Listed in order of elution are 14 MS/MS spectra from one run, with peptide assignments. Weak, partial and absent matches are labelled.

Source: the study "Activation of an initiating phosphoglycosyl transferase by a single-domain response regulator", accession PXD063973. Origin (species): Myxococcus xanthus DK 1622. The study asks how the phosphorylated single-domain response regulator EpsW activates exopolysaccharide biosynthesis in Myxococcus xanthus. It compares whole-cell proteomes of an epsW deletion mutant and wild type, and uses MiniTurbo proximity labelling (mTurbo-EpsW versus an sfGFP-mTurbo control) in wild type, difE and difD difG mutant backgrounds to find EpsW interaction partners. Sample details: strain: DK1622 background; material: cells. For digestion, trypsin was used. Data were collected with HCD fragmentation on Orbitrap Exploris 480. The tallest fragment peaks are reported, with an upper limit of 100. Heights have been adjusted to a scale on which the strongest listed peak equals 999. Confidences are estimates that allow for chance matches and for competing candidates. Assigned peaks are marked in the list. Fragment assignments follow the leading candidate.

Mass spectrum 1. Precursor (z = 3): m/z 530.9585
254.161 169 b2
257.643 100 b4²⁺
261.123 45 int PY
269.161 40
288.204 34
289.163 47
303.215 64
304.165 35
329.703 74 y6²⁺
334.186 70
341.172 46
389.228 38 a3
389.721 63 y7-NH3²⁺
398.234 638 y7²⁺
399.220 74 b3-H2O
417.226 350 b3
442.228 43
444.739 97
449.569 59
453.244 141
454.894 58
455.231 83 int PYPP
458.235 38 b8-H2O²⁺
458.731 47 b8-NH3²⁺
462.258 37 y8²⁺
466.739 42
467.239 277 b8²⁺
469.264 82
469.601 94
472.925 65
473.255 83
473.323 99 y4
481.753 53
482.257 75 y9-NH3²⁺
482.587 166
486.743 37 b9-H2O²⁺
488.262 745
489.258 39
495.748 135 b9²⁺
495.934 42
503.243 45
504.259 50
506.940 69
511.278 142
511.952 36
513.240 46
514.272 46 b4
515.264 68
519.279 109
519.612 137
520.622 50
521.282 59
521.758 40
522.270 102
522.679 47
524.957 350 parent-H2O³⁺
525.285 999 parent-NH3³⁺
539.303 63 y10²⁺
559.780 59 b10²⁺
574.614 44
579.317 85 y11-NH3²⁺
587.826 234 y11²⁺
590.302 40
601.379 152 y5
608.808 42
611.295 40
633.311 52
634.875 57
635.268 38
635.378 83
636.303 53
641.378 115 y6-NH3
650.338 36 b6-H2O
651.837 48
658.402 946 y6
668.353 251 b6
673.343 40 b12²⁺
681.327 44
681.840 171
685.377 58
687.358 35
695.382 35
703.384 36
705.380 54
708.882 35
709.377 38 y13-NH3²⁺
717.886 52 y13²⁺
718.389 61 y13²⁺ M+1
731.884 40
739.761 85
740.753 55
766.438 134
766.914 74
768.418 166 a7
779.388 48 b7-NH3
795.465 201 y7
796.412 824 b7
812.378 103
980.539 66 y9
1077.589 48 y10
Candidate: RPYPPGQHGQGR[Methyl]VK
Chance of being right: 80%
Alternatives: RPYPPGQHGQGRVK[Methyl], 5%
Protein match: Small ribosomal subunit protein uS4A (rpsD1, Q1D749); Organism: Myxococcus xanthus; Measured neutral mass: 1589.854 Da

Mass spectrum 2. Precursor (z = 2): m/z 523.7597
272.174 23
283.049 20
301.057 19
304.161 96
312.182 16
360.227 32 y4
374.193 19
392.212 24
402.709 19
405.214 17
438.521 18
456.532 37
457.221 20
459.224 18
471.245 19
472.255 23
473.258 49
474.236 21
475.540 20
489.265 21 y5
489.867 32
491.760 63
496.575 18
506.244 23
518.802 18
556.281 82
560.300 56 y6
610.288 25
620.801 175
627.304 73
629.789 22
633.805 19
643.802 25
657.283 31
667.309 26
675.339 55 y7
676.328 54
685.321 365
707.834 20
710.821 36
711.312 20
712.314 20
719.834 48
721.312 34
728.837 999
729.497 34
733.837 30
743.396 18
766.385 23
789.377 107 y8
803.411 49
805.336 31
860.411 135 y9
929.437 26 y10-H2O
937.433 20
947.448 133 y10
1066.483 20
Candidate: VSANDAEAAAK
Chance of being right: 99%
PTMs: none; Elemental formula: C42H71N13O18; Matched intensity: 16%; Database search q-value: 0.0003; Protein match: Succinate--CoA ligase [ADP-forming] subunit beta (sucC, Q1D6I9); Organism: Myxococcus xanthus; Measured neutral mass: 1045.505 Da

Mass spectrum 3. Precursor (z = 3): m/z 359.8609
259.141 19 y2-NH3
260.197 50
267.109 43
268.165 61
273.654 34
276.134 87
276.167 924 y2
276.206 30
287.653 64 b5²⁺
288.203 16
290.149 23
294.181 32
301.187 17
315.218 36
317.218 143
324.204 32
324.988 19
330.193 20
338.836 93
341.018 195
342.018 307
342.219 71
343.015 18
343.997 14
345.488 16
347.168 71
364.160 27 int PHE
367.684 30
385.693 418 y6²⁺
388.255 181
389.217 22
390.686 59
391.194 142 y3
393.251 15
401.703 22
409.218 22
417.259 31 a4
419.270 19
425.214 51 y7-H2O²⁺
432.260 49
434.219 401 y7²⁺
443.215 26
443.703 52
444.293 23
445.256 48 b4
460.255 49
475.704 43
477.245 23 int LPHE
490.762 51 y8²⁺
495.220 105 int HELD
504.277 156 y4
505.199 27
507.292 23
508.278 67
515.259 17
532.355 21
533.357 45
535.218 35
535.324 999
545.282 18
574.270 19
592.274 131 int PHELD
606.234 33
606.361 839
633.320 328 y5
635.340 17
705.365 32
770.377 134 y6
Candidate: PLPHELDTR
Chance of being right: 99%
PTMs: none; Elemental formula: C47H76N14O15; Matched intensity: 42%; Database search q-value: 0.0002; Protein match: Uncharacterized protein (MXAN_5190, Q1D1Y0); Organism: Myxococcus xanthus; Measured neutral mass: 1076.561 Da

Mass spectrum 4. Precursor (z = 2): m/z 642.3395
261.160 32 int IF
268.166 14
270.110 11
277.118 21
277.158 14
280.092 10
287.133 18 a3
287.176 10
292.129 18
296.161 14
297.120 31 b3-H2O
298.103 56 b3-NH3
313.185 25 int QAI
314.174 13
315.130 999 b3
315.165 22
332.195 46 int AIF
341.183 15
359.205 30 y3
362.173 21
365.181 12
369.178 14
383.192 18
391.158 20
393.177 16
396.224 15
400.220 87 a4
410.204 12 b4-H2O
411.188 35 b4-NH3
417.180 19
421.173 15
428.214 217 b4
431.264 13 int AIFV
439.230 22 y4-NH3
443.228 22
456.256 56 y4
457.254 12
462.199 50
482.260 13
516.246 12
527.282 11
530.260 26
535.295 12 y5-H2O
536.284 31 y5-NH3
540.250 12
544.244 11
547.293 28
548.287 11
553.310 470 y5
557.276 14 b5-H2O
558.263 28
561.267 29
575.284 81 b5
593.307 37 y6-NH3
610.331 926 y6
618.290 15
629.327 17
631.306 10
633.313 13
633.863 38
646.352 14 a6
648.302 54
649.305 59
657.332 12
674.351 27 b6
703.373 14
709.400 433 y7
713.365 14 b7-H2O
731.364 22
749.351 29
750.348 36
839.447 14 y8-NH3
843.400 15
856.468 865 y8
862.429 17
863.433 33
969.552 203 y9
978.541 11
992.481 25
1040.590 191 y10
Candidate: DQAIFVGPPPSR
Chance of being right: 99%
PTMs: none; Elemental formula: C58H90N16O17; Matched intensity: 83%; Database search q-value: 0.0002; Protein match: Propionyl-CoA carboxylase, alpha subunit (pccA, Q1DDA2); Organism: Myxococcus xanthus; Measured neutral mass: 1282.664 Da

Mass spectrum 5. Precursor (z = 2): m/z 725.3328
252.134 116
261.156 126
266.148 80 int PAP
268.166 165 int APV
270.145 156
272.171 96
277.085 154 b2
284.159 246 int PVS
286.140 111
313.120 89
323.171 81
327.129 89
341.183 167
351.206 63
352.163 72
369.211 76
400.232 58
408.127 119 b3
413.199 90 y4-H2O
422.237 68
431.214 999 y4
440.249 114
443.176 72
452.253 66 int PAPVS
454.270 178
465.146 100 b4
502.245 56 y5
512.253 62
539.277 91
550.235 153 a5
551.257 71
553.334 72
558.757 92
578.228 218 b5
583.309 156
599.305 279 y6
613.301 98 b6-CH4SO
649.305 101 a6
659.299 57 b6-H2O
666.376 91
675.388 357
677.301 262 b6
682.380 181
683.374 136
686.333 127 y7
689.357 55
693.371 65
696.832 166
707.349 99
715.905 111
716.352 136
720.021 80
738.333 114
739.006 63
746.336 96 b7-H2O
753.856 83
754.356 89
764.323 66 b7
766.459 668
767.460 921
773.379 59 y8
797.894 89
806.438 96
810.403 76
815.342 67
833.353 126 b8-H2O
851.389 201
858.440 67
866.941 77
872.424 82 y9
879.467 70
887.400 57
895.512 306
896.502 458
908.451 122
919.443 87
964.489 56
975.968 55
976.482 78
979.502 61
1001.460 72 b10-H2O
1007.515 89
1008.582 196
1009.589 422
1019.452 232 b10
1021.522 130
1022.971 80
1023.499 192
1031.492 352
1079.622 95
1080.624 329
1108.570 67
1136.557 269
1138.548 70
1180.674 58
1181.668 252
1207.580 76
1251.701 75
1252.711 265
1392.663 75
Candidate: M[Oxidation]EMGLVSSPAPVSE
Chance of being right: 85%
Alternatives: MEM[Oxidation]GLVSSPAPVSE, 15%
PTMs: oxidation on M1; Elemental formula: C60H100N14O23S2; Matched intensity: 28%; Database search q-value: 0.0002; Protein match: PspA/IM30 family protein (MXAN_5703, Q1D0I2); Organism: Myxococcus xanthus; Measured neutral mass: 1448.651 Da

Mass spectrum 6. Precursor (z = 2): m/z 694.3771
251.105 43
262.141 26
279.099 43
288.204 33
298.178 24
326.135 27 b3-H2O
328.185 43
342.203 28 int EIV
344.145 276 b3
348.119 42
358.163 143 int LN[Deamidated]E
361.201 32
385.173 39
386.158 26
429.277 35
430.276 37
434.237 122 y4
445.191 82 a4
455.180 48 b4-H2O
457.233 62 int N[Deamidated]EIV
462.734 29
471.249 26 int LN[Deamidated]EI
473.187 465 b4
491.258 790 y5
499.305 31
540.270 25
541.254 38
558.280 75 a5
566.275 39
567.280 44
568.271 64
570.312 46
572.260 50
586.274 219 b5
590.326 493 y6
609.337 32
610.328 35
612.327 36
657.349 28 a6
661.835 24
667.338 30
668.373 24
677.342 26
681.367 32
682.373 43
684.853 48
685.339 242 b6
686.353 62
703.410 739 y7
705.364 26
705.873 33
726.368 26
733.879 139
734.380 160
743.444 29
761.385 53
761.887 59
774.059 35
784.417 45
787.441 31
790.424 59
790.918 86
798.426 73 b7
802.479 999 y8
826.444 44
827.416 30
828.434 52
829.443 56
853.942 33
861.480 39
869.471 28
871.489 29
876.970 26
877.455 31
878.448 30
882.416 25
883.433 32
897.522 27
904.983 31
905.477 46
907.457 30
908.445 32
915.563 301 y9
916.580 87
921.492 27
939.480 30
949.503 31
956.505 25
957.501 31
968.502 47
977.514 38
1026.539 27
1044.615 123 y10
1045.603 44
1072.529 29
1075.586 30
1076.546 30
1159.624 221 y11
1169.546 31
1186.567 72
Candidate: DLN[Deamidated]EIVLVGGTTR
Chance of being right: 99%
PTMs: deamidation on N3; Elemental formula: C59H102N16O22; Matched intensity: 64%; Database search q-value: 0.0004; Protein match: Chaperone protein DnaK (dnaK, A0AAE6KSK2); Organism: Myxococcus xanthus; Measured neutral mass: 1386.740 Da

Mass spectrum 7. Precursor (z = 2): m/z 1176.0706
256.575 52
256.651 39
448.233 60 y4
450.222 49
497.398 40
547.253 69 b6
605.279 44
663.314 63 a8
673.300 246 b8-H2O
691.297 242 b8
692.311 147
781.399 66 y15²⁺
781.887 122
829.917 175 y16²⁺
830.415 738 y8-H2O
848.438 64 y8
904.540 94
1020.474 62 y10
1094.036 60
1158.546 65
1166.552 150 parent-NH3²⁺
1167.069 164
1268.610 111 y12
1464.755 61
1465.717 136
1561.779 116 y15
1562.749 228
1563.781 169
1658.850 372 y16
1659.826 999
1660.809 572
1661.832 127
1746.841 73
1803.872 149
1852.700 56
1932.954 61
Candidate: YPSAGAGSPPPVTFGDVSVDMAAR as its M+2 isotope
Chance of being right: 90%
PTMs: none; Elemental formula: C103H157N27O34S; Matched intensity: 42%; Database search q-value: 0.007; Protein match: DNA-binding response regulator (MXAN_1349, Q1DCL7); Organism: Myxococcus xanthus; Measured neutral mass: 2350.127 Da (M+2 peak)

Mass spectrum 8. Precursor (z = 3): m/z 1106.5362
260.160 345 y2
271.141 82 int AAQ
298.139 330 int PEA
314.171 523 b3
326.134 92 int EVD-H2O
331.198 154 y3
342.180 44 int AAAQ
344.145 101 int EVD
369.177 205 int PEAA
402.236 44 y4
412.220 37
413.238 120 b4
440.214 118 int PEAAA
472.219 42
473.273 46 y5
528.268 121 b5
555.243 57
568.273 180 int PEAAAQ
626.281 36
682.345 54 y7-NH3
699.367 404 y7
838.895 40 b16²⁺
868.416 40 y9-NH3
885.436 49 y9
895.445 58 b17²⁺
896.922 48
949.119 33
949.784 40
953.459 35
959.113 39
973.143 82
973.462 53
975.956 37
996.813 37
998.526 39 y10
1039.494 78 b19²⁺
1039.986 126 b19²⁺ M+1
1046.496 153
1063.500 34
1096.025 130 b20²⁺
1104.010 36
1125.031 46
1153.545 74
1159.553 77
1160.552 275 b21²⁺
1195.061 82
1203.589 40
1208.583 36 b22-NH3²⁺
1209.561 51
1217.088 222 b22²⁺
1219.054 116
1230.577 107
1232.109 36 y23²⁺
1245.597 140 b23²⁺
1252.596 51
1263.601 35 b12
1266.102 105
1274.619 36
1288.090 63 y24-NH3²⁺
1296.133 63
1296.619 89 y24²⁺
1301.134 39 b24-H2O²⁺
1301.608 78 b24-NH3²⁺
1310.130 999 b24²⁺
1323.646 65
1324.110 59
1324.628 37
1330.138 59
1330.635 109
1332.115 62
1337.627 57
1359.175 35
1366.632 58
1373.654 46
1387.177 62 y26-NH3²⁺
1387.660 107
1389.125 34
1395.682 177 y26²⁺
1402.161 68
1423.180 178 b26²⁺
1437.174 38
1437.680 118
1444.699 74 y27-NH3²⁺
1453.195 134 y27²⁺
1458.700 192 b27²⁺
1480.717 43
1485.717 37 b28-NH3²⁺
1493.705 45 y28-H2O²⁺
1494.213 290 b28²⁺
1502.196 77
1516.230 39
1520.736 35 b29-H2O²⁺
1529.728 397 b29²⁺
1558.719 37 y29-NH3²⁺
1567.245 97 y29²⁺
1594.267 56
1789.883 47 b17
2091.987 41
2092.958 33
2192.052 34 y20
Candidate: AIEVDPTEAEAHRDAALC[Carbamidomethyl]QLELGEPEAAAQL
Chance of being right: 99%
PTMs: carbamidomethylation on C18; Elemental formula: C140H225N39O52S; Matched intensity: 72%; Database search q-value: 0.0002; Protein match: Tetratricopeptide repeat protein (MXAN_3218, Q1D7F6); Organism: Myxococcus xanthus; Measured neutral mass: 3316.587 Da

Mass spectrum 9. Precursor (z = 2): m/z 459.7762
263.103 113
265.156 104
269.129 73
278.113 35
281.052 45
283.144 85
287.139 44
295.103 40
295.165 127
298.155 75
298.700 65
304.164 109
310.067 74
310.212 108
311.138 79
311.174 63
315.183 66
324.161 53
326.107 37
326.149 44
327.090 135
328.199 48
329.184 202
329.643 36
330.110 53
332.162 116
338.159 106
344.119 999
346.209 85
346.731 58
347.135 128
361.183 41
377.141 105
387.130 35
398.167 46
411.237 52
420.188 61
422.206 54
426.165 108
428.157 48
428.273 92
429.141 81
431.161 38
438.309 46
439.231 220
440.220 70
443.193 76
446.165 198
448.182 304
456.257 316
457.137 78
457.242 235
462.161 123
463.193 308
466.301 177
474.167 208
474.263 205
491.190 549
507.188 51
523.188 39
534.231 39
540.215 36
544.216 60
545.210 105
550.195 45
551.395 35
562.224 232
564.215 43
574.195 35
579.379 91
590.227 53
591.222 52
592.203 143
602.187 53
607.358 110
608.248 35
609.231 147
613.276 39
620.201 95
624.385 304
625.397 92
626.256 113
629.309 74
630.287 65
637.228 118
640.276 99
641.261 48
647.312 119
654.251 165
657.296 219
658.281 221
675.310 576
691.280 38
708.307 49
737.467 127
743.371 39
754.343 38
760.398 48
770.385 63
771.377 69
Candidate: no peptide assigned
Measured neutral mass: 917.538 Da

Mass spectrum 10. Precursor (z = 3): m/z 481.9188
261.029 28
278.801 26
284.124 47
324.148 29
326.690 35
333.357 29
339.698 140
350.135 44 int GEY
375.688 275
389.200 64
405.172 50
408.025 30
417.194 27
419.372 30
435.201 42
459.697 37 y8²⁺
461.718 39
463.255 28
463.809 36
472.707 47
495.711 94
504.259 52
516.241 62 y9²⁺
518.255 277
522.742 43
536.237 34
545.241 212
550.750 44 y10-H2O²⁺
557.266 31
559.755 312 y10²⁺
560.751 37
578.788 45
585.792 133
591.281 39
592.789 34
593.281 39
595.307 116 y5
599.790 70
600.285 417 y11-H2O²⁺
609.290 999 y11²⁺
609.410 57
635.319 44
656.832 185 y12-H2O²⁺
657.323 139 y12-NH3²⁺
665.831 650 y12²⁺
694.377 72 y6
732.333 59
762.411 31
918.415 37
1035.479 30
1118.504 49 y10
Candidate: LLVSIADVGEYVK with a calcium ion in place of two protons (+37.947 Da); the site is not settled
Chance of being right: 90%
Protein match: exoribonuclease II (MXAN_0024, Q1DGB6); Organism: Myxococcus xanthus; Measured neutral mass: 1442.735 Da

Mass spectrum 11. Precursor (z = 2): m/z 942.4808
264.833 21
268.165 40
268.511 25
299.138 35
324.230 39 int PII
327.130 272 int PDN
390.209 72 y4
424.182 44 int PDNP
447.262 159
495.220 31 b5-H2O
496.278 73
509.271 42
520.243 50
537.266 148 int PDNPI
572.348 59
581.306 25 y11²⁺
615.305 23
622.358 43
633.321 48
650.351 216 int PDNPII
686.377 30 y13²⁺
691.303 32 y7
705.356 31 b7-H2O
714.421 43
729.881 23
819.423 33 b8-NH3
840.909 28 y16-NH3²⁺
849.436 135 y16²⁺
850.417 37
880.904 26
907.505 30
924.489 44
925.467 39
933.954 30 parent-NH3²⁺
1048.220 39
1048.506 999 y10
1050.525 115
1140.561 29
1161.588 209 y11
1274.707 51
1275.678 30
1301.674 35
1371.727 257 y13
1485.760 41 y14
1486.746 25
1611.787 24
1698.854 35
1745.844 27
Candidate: SVPDNPIIPFIEGDGTGR
Chance of being right: 90%
PTMs: none; Elemental formula: C83H130N22O28; Matched intensity: 68%; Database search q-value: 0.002; Protein match: Isocitrate dehydrogenase [NADP] (icd, Q1D6J3); Organism: Myxococcus xanthus; Measured neutral mass: 1882.947 Da

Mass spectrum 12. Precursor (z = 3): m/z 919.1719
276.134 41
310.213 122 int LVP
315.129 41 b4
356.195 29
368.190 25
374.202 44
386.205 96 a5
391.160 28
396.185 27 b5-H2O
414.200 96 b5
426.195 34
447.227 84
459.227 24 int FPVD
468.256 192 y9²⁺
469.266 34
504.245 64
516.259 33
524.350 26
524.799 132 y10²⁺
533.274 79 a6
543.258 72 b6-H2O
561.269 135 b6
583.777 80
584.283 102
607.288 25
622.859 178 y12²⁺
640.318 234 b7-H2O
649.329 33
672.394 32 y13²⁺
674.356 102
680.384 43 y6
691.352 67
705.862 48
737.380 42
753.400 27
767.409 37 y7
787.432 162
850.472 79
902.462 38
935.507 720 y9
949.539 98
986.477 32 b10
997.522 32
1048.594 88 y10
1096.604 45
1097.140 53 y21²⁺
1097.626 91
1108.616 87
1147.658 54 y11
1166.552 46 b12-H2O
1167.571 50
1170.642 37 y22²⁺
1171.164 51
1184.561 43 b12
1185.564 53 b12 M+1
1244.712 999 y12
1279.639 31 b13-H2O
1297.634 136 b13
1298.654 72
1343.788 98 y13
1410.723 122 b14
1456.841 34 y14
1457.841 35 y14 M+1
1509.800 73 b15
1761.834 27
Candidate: AGEGVFPVDNPTLLVPVLPASPHTVAR as its M+2 isotope
Chance of being right: 99%
PTMs: none; Elemental formula: C126H201N33O36; Matched intensity: 70%; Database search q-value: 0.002; Protein match: Uncharacterized protein (MXAN_2346, Q1D9V7); Organism: Myxococcus xanthus; Measured neutral mass: 2754.494 Da (M+2 peak)

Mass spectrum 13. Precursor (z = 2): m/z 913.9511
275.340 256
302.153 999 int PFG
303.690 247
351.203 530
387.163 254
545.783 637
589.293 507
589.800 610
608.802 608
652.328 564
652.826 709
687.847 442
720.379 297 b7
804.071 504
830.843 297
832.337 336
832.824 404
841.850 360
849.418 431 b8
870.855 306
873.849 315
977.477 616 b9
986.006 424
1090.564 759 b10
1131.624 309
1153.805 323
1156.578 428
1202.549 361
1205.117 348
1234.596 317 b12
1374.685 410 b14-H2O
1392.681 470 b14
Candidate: APFGLYAEQLSGSAFTAP
Chance of being right: 90%
PTMs: none; Elemental formula: C85H123N19O26; Matched intensity: 30%; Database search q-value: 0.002; Protein match: Homogentisate 1,2-dioxygenase (hmgA, Q1D8L9); Organism: Myxococcus xanthus; Measured neutral mass: 1825.888 Da

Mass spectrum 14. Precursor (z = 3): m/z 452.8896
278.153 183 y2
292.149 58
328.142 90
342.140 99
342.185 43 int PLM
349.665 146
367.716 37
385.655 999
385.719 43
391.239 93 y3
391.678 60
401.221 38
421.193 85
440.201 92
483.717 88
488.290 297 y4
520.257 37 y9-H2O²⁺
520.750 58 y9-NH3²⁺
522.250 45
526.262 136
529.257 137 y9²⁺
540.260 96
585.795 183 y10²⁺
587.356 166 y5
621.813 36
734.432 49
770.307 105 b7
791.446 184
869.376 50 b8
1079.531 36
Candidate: DAIFGLDVPLMK with a calcium ion in place of two protons (+37.947 Da); the site is not settled
Chance of being right: 90%
Protein match: PrkA protein (prkA, Q1D060); Organism: Myxococcus xanthus; Measured neutral mass: 1355.647 Da